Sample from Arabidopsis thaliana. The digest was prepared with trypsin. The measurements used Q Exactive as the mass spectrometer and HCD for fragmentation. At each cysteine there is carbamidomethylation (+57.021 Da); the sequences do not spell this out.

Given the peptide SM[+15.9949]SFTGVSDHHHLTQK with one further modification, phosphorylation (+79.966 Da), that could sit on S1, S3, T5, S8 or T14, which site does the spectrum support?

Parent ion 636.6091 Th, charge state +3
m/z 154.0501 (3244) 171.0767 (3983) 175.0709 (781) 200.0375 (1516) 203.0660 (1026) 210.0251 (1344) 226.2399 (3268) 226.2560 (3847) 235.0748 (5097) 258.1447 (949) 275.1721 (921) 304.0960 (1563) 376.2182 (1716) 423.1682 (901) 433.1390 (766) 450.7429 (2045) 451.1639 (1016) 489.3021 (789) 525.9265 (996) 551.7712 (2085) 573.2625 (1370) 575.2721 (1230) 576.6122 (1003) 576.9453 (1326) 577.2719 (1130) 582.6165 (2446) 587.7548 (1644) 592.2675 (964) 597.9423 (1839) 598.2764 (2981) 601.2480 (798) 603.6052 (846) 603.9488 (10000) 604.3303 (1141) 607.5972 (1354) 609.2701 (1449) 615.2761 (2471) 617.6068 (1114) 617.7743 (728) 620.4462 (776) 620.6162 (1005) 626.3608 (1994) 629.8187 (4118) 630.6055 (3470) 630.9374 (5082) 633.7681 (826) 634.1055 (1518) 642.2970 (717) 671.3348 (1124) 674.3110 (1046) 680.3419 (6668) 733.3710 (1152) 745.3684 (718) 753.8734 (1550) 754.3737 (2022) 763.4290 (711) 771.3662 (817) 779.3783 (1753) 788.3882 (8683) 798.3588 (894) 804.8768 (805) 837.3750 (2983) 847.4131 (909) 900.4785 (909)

S3 bears the modification, and the peptide is SM[+15.9949]S[+79.9663]FTGVSDHHHLTQK. A modification at S3 accounts for b2 at 235.0748 and y14 2+ at 837.3750, whereas one at S1 does not. Putting the modification on S3 matches y12 2+ at 680.3419 and y13 2+ at 753.8734; putting it on T5 does not. Ion(s) y9 2+ at 551.7712, y11 2+ at 629.8187 and y12 2+ at 680.3419: match for S3, no match for S8.

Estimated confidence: confident
Ions assigned: 171.0767 is b2-CH4SO | 175.0709 is int. SD-CO | 203.0660 is int. SD | 235.0748 is b2 | 258.1447 is y2-NH3 | 275.1721 is y2 | 304.0960 is b3-H3PO4 | 376.2182 is y3 | 450.7429 is y7 2+ | 451.1639 is b4-H3PO4 | 489.3021 is y4 | 551.7712 is y9 2+ | 603.9488 is precursor-H3PO4 3+ | 607.5972 is y15 3+ | 615.2761 is precursor-CH4SO 3+ | 626.3608 is y5 | 629.8187 is y11 2+ | 630.6055 is precursor-H2O 3+ | 630.9374 is precursor-NH3 3+ | 671.3348 is y12-H2O 2+ | 680.3419 is y12 2+ | 745.3684 is y13-NH3 2+ | 753.8734 is y13 2+ | 754.3737 is y13 2+ isotope | 788.3882 is y14-H3PO4 2+ | 837.3750 is y14 2+ | 900.4785 is y7